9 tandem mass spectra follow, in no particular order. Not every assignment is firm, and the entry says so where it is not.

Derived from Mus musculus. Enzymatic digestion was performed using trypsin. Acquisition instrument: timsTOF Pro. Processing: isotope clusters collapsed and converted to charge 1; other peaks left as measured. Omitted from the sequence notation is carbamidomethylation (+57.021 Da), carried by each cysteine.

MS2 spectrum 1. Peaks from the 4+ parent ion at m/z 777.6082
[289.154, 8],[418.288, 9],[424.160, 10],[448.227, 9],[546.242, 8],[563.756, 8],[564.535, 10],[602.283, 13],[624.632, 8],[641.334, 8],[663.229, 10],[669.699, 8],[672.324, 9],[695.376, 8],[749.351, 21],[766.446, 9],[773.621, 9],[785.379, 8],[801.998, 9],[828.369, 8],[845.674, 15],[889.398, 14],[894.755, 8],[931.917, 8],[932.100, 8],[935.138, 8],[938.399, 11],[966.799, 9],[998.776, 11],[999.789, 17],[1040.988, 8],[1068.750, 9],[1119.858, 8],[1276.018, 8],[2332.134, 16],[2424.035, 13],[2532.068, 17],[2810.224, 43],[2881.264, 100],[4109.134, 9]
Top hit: ILAFLEWCGHEDSYFIHGNSFHGTGGR
Confidence: uncertain
Peak assignments:
563.756  y11(2+)
931.917  y17-H2O(2+)
998.776  y26(3+)
2532.068  y22-H2O
2810.224  y24
2881.264  y25

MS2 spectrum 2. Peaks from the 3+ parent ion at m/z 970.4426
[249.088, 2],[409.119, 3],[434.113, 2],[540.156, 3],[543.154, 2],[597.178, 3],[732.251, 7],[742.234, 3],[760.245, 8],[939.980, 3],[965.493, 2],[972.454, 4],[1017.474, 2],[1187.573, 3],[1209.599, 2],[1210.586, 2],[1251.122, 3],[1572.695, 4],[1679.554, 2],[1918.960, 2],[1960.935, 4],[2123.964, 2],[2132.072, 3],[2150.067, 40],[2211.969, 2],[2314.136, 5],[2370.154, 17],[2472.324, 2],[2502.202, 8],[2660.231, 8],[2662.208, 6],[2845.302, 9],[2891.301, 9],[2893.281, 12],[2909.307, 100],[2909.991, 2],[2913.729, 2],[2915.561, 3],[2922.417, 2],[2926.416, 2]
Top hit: M(+15.99)TCMGYPGTTLDKVELDAETFAEWK
Confidence: probable
Peak assignments:
249.088  b2
409.119  b3
540.156  b4
597.178  b5
732.251  a6
742.234  b6-H2O
760.245  b6
1209.599  y10
1251.122  y22(2+)
2132.072  y19-H2O
2150.067  y19
2211.969  b20-H2O
2370.154  y21
2909.307  p

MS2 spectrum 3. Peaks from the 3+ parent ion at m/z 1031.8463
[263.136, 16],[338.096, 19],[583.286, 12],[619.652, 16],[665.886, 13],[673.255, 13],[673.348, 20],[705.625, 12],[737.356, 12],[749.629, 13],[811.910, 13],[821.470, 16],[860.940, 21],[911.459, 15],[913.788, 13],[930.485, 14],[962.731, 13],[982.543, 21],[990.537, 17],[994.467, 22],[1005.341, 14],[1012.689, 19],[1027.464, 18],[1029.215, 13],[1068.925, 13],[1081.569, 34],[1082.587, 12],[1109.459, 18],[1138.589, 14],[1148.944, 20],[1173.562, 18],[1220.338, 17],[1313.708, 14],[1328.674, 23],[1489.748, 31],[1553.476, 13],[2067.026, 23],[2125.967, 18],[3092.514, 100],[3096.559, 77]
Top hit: IPFSTFQFLYTYIAEVDGEISSSHVSR
Confidence: uncertain
Peak assignments:
1081.569  b9
1173.562  y11
1328.674  b11-NH3

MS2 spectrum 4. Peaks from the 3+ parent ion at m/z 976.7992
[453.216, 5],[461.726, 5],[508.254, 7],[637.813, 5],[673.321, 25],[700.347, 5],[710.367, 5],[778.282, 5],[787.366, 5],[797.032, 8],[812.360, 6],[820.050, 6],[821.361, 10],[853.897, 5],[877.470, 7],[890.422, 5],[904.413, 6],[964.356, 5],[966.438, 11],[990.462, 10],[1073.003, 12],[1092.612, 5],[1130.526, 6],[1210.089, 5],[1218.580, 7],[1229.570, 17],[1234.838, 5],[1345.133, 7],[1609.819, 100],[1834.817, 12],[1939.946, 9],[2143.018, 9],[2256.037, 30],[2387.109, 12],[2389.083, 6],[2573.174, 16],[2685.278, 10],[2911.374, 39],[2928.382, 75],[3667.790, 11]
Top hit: EILDAMNSDCGIPLTHLQVDGGMTANR
Confidence: probable
Peak assignments:
673.321  b6
700.347  y13(2+)
787.366  b7
821.361  y8
1229.570  y23(2+)
1609.819  y15
1939.946  y18
2256.037  y21
2387.109  y22
2573.174  y24
2928.382  p

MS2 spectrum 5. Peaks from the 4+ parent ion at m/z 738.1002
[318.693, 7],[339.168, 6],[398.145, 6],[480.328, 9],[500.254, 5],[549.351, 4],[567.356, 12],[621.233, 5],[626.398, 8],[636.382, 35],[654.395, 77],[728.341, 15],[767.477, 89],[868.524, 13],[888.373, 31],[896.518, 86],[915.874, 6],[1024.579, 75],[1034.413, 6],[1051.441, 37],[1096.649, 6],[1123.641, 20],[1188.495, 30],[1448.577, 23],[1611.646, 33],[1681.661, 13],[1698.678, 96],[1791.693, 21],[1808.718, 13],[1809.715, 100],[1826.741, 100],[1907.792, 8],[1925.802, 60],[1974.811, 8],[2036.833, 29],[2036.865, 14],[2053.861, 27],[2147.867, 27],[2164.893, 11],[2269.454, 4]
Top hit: IRPISSIEQVQSYMEHYCNNSTHR
Confidence: secure
Peak assignments:
318.693  b6-H2O(2+)
480.328  b4
500.254  y4
549.351  b5-H2O
567.356  b5
626.398  a6
636.382  b6-H2O
654.395  b6
728.341  y6
767.477  b7
868.524  a8
888.373  y7
896.518  b8
1024.579  b9
1034.413  y8-NH3
1051.441  y8
1123.641  b10
1188.495  y9
1448.577  y11
1611.646  y12
1681.661  y13-NH3
1698.678  y13
1808.718  y14-H2O
1809.715  y14-NH3
1826.741  y14
1907.792  y15-H2O
1925.802  y15
2036.833  y16-NH3
2053.861  y16
2164.893  y17-H2O

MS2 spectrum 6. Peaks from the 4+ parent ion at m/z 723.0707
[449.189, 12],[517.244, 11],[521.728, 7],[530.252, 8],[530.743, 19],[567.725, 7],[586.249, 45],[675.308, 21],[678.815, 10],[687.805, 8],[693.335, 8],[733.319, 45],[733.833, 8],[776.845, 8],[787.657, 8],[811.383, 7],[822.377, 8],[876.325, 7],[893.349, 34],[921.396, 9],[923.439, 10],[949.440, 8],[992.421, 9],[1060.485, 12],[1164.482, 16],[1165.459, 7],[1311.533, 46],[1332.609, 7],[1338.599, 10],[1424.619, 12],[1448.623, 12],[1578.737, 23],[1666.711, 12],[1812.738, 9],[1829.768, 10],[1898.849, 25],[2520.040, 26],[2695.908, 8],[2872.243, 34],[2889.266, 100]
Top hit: KGLAYCETHYNQLFGDVCFHCNR
Confidence: secure
Peak assignments:
449.189  y3
530.743  b9(2+)
586.249  y4
693.335  b6
733.319  y5
776.845  y12(2+)
822.377  b7
876.325  y6-NH3
893.349  y6
923.439  b8
949.440  b16(2+)
992.421  y7
1060.485  b9
1164.482  y9
1311.533  y10
1424.619  y11
1448.623  b12-NH3
1578.737  b13
1666.711  y13
1812.738  y14-NH3
1829.768  y14
2520.040  y19
2889.266  p

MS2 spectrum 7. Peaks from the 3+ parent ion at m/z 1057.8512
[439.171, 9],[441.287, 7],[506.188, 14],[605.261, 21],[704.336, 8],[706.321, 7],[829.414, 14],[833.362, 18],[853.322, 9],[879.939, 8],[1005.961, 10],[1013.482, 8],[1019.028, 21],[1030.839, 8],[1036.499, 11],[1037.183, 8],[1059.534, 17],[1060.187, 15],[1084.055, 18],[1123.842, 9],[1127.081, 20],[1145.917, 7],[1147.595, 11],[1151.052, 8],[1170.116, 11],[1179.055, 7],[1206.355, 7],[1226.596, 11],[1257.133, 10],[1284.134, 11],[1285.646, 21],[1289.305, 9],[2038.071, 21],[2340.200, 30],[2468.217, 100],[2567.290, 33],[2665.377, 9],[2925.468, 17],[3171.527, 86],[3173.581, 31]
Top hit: TM(+15.99)QEVVESSQPALVEAFSALDKEDTGFVK
Confidence: uncertain
Peak assignments:
506.188  b4
605.261  b5
704.336  b6
833.362  b7
1019.028  y19(2+)
1284.134  y24(2+)
2468.217  y23
2567.290  y24
3171.527  p

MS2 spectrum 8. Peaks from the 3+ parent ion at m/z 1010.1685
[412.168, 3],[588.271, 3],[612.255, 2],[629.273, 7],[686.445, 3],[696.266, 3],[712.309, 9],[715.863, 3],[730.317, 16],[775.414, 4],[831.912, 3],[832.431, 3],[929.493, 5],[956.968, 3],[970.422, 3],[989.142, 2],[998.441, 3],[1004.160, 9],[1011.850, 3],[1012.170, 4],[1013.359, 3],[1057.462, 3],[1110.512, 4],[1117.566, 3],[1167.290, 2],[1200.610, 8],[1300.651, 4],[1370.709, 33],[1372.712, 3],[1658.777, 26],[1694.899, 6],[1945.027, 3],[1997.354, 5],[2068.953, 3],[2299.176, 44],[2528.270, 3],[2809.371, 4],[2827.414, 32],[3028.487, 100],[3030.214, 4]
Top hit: NSPMAQTPPCHLPNIPGVTSPGALIEDSK
Confidence: probable
Peak assignments:
412.168  b4-H2O
612.255  b6-NH3
629.273  b6
712.309  b7-H2O
730.317  b7
775.414  y7
832.431  y8
929.493  y9
1004.160  p-H2O(3+)
1117.566  y11
1200.610  y23(2+)
1370.709  y14
1658.777  b15
1694.899  y17
1945.027  y19
2299.176  y22
2528.270  y24
2809.371  y27-H2O
2827.414  y27
3028.487  p

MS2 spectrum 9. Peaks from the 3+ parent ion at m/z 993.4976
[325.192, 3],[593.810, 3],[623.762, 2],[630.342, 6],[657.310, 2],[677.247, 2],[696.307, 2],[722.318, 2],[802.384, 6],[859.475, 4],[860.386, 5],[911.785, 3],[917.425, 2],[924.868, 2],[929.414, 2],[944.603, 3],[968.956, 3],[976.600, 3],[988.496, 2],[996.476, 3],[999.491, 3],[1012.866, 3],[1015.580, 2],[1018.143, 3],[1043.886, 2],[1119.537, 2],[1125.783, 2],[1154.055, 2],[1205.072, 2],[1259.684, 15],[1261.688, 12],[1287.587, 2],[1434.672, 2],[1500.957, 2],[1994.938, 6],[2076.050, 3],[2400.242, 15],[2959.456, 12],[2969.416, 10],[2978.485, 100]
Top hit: FTDTNPQVYHQSSLTPFGVTVYHALR
Confidence: uncertain
Peak assignments:
630.342  y11(2+)
657.310  b11-H2O(2+)
859.475  y7
860.386  b15(2+)
1015.580  y9
1259.684  y11
2076.050  y18
2400.242  y21
2978.485  p